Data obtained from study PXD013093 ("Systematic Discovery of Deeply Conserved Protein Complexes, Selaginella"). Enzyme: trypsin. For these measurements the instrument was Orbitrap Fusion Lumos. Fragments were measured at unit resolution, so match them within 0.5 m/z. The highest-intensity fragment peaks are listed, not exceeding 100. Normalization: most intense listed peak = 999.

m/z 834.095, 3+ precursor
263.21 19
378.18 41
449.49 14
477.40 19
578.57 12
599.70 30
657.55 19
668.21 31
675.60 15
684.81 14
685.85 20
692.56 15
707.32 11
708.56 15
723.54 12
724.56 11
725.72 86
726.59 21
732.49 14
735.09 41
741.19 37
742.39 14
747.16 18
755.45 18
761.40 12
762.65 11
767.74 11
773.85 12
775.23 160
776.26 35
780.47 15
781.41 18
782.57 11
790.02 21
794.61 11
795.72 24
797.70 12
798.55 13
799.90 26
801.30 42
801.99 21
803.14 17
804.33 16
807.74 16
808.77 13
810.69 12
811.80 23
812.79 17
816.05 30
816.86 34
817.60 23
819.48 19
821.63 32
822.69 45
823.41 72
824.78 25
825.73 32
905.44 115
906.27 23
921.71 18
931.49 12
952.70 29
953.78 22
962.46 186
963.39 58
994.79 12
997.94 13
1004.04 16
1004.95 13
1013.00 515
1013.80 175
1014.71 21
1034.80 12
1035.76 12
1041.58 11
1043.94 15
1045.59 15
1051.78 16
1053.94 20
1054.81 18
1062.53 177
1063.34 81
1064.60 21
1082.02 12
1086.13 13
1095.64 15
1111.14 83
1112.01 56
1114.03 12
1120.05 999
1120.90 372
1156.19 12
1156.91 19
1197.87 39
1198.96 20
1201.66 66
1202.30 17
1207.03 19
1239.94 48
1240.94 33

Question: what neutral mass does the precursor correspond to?
2499.263 Da = 3 × (m/z − 1.00728).

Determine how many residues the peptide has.
24 amino acid residues.

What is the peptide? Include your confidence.
VYDVTNFLVDHPGGEDALLAVAGK 99%

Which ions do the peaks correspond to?
725.72 [y15++], 775.23 [y16++ +V], 905.44 [y18++ +FL], 962.46 [y19++ +N], 1013.00 [y20++ +T], 1062.53 [y21++ +V], 1120.05 [y22++ +D], 378.18 [b3 +VYD]

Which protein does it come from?
Cytochrome b5 heme-binding domain-containing protein (SELMODRAFT_170012, D8RBT1), residues 26 to 49 (shared; other genes: 1).

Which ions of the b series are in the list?
b3.

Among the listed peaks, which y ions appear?
y15, y16, y18, y19, y20, y21 and y22.